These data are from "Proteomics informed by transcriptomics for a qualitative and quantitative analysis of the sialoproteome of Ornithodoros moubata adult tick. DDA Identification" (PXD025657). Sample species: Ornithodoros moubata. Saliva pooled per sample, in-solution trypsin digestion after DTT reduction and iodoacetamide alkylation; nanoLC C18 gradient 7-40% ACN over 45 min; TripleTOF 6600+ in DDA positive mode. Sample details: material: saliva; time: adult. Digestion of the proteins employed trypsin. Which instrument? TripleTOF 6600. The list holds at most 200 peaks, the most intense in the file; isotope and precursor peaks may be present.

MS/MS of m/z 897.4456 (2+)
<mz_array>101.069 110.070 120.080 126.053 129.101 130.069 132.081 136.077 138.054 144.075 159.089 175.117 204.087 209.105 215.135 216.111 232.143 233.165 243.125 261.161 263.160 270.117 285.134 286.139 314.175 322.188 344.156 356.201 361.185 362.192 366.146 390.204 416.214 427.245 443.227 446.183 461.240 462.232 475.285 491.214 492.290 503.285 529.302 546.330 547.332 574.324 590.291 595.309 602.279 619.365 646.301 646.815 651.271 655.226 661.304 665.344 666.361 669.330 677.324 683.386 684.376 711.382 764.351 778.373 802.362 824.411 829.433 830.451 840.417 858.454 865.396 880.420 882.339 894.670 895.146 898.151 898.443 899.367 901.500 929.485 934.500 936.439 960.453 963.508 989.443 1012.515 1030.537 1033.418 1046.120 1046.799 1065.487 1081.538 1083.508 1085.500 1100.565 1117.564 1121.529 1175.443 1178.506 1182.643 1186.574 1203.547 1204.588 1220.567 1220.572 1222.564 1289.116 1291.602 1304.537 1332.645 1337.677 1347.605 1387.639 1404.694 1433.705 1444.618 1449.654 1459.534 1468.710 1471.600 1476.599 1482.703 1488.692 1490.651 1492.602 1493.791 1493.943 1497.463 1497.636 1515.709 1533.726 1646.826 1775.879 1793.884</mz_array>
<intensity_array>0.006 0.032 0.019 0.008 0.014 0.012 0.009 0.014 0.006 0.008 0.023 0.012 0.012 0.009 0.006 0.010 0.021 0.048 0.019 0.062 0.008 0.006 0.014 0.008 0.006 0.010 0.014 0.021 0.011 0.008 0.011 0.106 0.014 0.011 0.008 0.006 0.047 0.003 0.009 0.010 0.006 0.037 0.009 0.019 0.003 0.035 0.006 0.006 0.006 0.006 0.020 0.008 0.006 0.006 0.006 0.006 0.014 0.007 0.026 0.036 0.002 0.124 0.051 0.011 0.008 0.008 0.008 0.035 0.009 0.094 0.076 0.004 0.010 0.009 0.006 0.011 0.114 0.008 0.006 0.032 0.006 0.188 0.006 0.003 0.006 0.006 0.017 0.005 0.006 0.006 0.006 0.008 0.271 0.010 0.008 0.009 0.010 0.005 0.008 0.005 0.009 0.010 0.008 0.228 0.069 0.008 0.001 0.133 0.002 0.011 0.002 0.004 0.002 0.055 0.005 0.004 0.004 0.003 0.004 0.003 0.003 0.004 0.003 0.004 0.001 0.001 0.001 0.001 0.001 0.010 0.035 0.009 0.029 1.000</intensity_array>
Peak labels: y1 +R = 175.117 | y2 +G = 232.143 | y3 +E = 361.185 | y4 +T = 462.232 | y5 +Q = 590.291 | y6 +S = 677.324 | y7 +S = 764.351 | y8 +T = 865.396 | y9 +A = 936.439 | y10 +F = 1083.508 | y11 +H = 1220.567 | y12 +A = 1291.602 | y12++ = 646.301 | y13 +L = 1404.694 | y14 +E = 1533.726 | y15 +L = 1646.826 | b2 +FL = 261.161 | b3 +E = 390.204 | b4 +L = 503.285 | b5 +A = 574.324 | b6 +H = 711.382 | b7 +F = 858.454 | b8 +A = 929.485 | b9 +T = 1030.537 | b10 +S = 1117.564 | b11 +S = 1204.588 | b12 +Q = 1332.645 | b13 +T = 1433.705 | y3-NH3 = 344.156 | y10-H2O = 1065.487 | y11-NH3 = 1203.547 | y11-NH3++ = 602.279 | y13-NH3 = 1387.639 | y14-H2O = 1515.709 | b9-H2O = 1012.515 | b11-H2O = 1186.574 | a2 = 233.165 | a5 = 546.330 | a6 = 683.386 | a7 = 830.451 | a8 = 901.500 | p = 1793.884 | AH internal = 209.105 | HF internal = 285.134 | LAH internal = 322.188 | Imm-H = 110.070 | Imm-F = 120.080 | a5 M+1 = 547.332
Best hit: FLELAHFATSSQTEGR 99%
Elemental formula: C79H120N22O26 | Monoisotopic mass: 1792.8744 Da | Precursor error: +1.2 ppm | Explained intensity: 78% | Bond coverage: 15 of 15 | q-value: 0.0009 | Protein's organism: Ornithodoros moubata